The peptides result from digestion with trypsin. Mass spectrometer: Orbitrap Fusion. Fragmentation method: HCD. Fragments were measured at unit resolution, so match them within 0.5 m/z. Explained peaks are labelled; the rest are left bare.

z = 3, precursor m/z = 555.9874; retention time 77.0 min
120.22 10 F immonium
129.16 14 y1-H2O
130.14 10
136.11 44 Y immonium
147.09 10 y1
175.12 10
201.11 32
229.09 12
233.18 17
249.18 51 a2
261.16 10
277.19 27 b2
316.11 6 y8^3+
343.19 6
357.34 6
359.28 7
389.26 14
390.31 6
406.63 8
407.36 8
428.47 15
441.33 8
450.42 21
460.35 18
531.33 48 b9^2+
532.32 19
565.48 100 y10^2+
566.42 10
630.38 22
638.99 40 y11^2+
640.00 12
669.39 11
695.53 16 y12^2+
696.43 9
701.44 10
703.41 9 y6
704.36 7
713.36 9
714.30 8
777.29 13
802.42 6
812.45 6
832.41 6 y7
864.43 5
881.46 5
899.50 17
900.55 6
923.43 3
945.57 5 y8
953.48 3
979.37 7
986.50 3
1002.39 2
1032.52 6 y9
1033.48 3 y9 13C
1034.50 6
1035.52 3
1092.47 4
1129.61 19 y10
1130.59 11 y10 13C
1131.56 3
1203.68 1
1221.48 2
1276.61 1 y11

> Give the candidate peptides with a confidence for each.
YLLFPSLEVKELSK, firm, 99%

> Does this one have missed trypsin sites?
1 missed: after K10.